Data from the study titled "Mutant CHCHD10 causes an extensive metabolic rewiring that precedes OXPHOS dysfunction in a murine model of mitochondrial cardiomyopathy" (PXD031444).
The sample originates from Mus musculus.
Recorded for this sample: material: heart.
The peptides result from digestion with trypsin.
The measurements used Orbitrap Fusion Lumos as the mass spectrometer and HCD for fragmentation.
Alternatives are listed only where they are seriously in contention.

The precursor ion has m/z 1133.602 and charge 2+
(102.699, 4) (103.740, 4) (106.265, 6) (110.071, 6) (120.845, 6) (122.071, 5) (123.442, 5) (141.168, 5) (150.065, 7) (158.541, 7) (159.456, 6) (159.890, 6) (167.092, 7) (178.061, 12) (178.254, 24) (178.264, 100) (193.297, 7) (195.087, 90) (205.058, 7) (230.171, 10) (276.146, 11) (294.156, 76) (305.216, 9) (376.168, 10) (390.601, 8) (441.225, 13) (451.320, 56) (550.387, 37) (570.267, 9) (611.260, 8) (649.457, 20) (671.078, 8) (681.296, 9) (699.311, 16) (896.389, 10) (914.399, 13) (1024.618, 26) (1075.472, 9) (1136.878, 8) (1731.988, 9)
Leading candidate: GHVFEESQVAGTPMFVVK(+304.21)
Confidence in the match: high, 99%
Next best: none
Modifications: a TMTpro tag on K18 | Formula: C97[13C]7H161N23[15N]2O29S | Calculated mass: 2265.1788 Da | Cleavages seen: 10 of 17 | Protein: Elongation factor 2 (Eef2, P58252) | Position in protein: 768-785 | Species: Mus musculus | Neutral mass: 2265.189 Da | Order not shown by the fragments: G1-H2, S7-Q8, V9-T12, P13-F15
Peak annotations:
(102.699, 4)(?) (103.740, 4)(?) (106.265, 6)(?) (110.071, 6)(imm H) (120.845, 6)(?) (122.071, 5)(?) (123.442, 5)(?) (141.168, 5)(?) (150.065, 7)(?) (158.541, 7)(?) (159.456, 6)(?) (159.890, 6)(?) (167.092, 7)(a2) (178.061, 12)(?) (178.254, 24)(?) (178.264, 100)(?) (193.297, 7)(?) (195.087, 90)(b2) (205.058, 7)(?) (230.171, 10)(?) (276.146, 11)(b3-H2O) (294.156, 76)(b3) (305.216, 9)(cleaved tag) (376.168, 10)(int PMF) (390.601, 8)(?) (441.225, 13)(b4) (451.320, 56)(y1) (550.387, 37)(y2) (570.267, 9)(b5) (611.260, 8)(?) (649.457, 20)(y3) (671.078, 8)(?) (681.296, 9)(b6-H2O) (699.311, 16)(b6) (896.389, 10)(b8-H2O) (914.399, 13)(b8) (1024.618, 26)(y6) (1075.472, 9)(?) (1136.878, 8)(?) (1731.988, 9)(?)